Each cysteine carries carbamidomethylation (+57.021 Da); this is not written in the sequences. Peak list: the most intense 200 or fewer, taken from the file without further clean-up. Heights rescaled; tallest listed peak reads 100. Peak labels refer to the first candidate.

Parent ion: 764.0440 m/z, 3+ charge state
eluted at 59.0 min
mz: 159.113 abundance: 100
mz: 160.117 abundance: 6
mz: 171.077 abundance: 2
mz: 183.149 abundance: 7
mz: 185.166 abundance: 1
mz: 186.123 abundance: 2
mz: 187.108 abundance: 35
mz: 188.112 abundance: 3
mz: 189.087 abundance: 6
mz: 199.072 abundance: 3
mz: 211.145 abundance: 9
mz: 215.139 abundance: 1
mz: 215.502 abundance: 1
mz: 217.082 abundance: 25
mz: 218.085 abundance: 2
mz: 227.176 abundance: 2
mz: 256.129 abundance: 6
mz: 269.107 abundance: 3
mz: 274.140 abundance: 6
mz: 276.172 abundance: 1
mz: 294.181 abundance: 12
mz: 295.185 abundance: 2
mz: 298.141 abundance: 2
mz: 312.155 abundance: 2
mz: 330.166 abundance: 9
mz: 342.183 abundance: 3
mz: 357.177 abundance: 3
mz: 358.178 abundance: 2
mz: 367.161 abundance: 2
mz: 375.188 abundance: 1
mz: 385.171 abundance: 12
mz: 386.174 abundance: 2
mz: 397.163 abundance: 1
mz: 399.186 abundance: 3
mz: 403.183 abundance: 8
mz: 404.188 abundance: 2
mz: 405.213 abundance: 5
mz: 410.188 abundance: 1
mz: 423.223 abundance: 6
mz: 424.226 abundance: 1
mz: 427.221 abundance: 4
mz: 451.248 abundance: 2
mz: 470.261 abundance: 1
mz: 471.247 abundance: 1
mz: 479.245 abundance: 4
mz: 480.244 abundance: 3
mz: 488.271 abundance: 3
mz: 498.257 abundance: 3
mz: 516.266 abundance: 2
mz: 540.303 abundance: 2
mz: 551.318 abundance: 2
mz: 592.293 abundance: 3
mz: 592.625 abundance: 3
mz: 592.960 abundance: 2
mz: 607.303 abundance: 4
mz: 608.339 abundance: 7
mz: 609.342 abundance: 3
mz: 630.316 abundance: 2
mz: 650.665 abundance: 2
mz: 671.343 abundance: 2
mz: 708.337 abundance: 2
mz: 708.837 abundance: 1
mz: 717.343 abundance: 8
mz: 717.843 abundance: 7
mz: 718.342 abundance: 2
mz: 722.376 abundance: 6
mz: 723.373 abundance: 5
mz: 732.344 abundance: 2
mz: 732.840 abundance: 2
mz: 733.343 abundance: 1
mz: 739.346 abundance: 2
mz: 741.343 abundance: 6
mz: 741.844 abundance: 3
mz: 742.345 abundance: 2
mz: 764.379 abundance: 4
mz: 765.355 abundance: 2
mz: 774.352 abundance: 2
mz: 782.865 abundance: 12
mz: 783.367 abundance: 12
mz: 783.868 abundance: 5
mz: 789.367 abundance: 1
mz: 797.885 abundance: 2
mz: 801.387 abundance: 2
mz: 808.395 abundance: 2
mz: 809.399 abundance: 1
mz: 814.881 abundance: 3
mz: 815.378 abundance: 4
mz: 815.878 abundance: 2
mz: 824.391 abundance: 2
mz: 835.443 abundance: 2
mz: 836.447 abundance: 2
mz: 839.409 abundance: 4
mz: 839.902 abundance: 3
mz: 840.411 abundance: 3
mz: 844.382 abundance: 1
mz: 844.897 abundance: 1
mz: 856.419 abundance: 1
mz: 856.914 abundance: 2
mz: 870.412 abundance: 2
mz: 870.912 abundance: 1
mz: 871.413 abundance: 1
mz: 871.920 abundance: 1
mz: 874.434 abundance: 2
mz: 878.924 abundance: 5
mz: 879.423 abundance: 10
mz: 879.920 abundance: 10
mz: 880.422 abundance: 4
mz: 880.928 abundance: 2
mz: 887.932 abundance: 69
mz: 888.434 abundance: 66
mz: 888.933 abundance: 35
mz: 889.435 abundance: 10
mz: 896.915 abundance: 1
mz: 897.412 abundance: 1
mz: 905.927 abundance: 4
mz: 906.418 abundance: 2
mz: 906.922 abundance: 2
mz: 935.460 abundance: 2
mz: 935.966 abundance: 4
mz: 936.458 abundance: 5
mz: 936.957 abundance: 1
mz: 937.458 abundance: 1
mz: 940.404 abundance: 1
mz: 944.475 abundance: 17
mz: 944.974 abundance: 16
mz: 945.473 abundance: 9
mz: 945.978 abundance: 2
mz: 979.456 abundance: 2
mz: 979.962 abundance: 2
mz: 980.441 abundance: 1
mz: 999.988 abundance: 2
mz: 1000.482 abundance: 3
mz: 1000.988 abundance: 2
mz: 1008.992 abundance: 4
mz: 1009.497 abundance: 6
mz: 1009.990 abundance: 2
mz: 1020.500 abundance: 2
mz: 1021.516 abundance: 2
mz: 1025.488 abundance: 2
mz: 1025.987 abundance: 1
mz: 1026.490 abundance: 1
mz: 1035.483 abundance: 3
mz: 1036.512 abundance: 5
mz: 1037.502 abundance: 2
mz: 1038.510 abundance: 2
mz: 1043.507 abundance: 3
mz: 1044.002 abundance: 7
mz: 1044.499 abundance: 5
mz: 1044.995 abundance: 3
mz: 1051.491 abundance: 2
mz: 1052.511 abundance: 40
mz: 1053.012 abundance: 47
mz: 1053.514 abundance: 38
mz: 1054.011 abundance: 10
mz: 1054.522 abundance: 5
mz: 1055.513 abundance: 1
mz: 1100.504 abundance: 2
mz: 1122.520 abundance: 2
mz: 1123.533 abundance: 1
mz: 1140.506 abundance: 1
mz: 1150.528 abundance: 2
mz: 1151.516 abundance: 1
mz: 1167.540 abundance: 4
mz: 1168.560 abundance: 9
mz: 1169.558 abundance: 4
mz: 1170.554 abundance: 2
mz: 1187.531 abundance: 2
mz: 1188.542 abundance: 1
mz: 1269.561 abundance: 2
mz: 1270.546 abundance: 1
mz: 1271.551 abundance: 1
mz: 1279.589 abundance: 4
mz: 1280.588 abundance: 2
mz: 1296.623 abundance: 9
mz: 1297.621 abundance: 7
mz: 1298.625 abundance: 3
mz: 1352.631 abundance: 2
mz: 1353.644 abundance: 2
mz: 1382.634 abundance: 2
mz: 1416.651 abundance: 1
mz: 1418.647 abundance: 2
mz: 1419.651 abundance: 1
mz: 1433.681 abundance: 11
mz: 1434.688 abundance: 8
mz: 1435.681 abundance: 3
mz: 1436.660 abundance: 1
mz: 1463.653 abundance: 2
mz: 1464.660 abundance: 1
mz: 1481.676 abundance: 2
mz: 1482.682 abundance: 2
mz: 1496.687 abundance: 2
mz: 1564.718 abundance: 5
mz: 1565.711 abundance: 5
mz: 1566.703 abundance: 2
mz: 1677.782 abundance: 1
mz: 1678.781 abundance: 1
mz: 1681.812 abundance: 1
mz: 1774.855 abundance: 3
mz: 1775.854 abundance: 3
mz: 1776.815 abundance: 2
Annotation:
* 159.113 = a(2)
* 160.117 = a(2) 13C
* 183.149 = int LP-CO
* 186.123 = int GK
* 187.108 = b(2)
* 188.112 = b(2) 13C
* 189.087 = int SE-CO
* 199.072 = int SE-H2O
* 211.145 = int LP
* 217.082 = int SE
* 218.085 = int SE 13C
* 256.129 = b(3)-H2O
* 269.107 = int MH
* 274.140 = b(3)
* 276.172 = y(2)-H2O
* 294.181 = y(2)
* 295.185 = y(2) 13C
* 312.155 = int SEL-H2O
* 330.166 = int SEL
* 342.183 = int PIM
* 375.188 = a(4)
* 385.171 = b(4)-H2O
* 386.174 = b(4)-H2O 13C
* 397.163 = int MHQ
* 403.183 = b(4)
* 404.188 = b(4) 13C
* 405.213 = y(3)-H2O
* 423.223 = y(3)
* 424.226 = y(3) 13C
* 427.221 = int SELP
* 479.245 = int PIMH
* 480.244 = int PIMH 13C
* 488.271 = a(5)
* 498.257 = b(5)-H2O
* 516.266 = b(5)
* 551.318 = y(4)
* 607.303 = int PIMHQ
* 608.339 = y(5)
* 609.342 = y(5) 13C
* 708.337 = y(11)-H2O^2+
* 708.837 = y(11)-H2O^2+ 13C
* 717.343 = y(11)^2+
* 717.843 = y(11)^2+ 13C
* 718.342 = y(11)^2+ 13C2
* 722.376 = y(6)
* 723.373 = y(6) 13C
* 774.352 = y(12)-NH3^2+
* 782.865 = y(12)^2+
* 783.367 = y(12)^2+ 13C
* 783.868 = y(12)^2+ 13C2
* 839.409 = y(13)^2+
* 870.412 = b(15)^2+
* 870.912 = b(15)^2+ 13C
* 871.413 = b(15)^2+ 13C2
* 871.920 = b(15)^2+ 13C3
* 878.924 = y(14)-H2O^2+
* 879.423 = y(14)-NH3^2+
* 879.920 = y(14)-NH3^2+ 13C
* 880.422 = y(14)-NH3^2+ 13C2
* 880.928 = y(14)-NH3^2+ 13C3
* 887.932 = y(14)^2+
* 888.434 = y(14)^2+ 13C
* 888.933 = y(14)^2+ 13C2
* 889.435 = y(14)^2+ 13C3
* 935.966 = y(15)-NH3^2+
* 944.475 = y(15)^2+
* 944.974 = y(15)^2+ 13C
* 945.473 = y(15)^2+ 13C2
* 945.978 = y(15)^2+ 13C3
* 999.988 = y(16)-H2O^2+
* 1000.482 = y(16)-NH3^2+
* 1000.988 = y(16)-NH3^2+ 13C
* 1008.992 = y(16)^2+
* 1009.497 = y(16)^2+ 13C
* 1036.512 = y(8)-NH3
* 1043.507 = y(17)-H2O^2+
* 1044.002 = y(17)-NH3^2+
* 1044.499 = y(17)-NH3^2+ 13C
* 1044.995 = y(17)-NH3^2+ 13C2
* 1052.511 = y(17)^2+
* 1053.012 = y(17)^2+ 13C
* 1053.514 = y(17)^2+ 13C2
* 1054.011 = y(17)^2+ 13C3
* 1168.560 = y(9)
* 1169.558 = y(9) 13C
* 1170.554 = y(9) 13C2
* 1279.589 = y(10)-NH3
* 1280.588 = y(10)-NH3 13C
* 1296.623 = y(10)
* 1297.621 = y(10) 13C
* 1298.625 = y(10) 13C2
* 1416.651 = y(11)-NH3
* 1433.681 = y(11)
* 1434.688 = y(11) 13C
* 1435.681 = y(11) 13C2
* 1564.718 = y(12)
* 1565.711 = y(12) 13C
* 1566.703 = y(12) 13C2
* 1774.855 = y(14)
* 1775.854 = y(14) 13C
Shortlist:
1. SVSELPIMHQDW[+31.9898]LNGKEFK (85%)
Intensity explained: 82% | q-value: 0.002 | Observed mass: 2289.110 Da

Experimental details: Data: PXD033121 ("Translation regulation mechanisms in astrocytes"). The specimen is from Mus musculus. Digestion: trypsin. Instrument: Q Exactive HF (fragmentation by HCD).